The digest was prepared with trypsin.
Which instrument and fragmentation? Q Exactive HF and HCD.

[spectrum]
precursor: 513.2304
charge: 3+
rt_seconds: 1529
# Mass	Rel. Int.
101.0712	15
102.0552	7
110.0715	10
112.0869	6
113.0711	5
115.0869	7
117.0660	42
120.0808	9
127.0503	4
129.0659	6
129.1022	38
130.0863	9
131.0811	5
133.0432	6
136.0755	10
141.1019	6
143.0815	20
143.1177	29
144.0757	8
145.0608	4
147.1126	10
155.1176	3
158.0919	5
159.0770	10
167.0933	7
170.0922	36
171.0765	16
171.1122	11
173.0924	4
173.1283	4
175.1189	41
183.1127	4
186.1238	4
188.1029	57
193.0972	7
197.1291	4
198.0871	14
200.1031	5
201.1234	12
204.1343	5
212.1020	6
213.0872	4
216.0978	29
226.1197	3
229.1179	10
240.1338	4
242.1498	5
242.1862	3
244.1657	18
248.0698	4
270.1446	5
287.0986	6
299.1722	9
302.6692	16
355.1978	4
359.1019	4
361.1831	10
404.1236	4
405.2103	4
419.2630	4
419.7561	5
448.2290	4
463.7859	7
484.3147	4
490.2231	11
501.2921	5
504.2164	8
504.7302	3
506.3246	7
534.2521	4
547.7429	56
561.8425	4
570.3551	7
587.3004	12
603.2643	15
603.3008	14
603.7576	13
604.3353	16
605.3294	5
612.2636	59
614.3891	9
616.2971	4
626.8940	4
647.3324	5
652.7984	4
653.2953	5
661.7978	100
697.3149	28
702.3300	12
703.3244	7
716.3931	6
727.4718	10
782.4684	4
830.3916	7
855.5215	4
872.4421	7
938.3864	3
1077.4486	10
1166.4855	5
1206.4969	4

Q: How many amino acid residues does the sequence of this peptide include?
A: It has 12 residues.

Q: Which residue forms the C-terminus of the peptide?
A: The residue is arginine (R).

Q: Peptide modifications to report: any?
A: Yes. On the peptide: carbamidomethylation on the N-terminus and carbamidomethylation on C6.

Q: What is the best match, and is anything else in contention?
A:
- [+57.0215]-SAVESC[+57.0215]QDSWRR | fairly high

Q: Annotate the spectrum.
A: 101.0712 Imm-Q; 102.0552 Imm-E; 112.0869 Imm-R-NH3; 117.0660 a_1+; 133.0432 Imm-C(cam); 143.1177 internal-AV-CO; 145.0608 b_1+; 158.0919 y_1-NH3+; 171.1122 internal-AV; 175.1189 y_1+; 188.1029 a_2+; 198.0871 b_2-H2O+; 201.1234 internal-VE-CO; 216.0978 b_2+; 229.1179 internal-VE; 248.0698 internal-SC[+57.0215]; 302.6692 y_4++; 404.1236 internal-C[+57.0215]QD; 547.7429 y_8++; 587.3004 y_4-NH3+; 603.2643 y_9-H2O++; 604.3353 y_4+; 612.2636 y_9++; 652.7984 y_10-H2O++; 653.2953 y_10-H2O++ isotope; 661.7978 y_10++; 697.3149 y_11++; 702.3300 y_5-NH3+; 830.3916 y_6-NH3+; 1077.4486 y_8-NH3+; 1206.4969 y_9-NH3+

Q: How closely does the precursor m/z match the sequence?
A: The theoretical m/z is 513.2319, which gives an error of -3.0 ppm.

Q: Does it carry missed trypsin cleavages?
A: 1; cleavage was missed after R11.

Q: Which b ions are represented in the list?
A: b1 and b2.